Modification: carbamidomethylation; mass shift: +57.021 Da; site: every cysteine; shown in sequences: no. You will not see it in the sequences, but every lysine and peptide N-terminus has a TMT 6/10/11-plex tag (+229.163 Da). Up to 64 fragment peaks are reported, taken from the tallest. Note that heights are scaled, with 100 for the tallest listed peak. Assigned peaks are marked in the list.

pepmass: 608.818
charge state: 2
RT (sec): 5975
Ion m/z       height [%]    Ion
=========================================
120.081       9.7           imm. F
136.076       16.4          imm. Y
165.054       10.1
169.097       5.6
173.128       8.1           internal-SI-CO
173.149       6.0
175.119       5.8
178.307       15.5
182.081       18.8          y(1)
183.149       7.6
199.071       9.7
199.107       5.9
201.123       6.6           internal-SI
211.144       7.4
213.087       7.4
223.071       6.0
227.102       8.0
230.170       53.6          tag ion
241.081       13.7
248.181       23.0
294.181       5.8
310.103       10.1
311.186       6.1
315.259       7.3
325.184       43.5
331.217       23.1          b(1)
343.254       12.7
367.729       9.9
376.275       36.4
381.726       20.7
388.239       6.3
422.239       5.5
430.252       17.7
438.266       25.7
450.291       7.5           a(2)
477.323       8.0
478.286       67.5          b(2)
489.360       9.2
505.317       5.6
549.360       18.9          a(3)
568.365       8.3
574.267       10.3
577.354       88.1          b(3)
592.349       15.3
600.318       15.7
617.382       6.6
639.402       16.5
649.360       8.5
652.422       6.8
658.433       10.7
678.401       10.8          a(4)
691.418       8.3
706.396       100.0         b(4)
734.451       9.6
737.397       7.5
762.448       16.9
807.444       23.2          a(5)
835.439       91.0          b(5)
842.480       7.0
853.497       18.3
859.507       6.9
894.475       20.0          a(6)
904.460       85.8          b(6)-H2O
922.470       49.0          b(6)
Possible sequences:
1) TFVEESIY (0.99)
Mods: only the fixed ones | Chemical formula: C54[13C]4H86N9[15N]O18 | Share of listed intensity explained: 57% | Bonds covered: 7 of 7 | From protein: Aldehyde dehydrogenase X, mitochondrial (Aldh1b1, Q9CZS1) | Position in protein: 327-334 | Taxon: Mus musculus

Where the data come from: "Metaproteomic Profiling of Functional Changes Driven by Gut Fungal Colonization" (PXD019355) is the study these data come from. The sample under study is from Mus musculus. Conditions of this sample: material: jejunal tissue. Digestion was done with trypsin. Mass spectrometer Orbitrap Fusion Lumos, fragmentation HCD.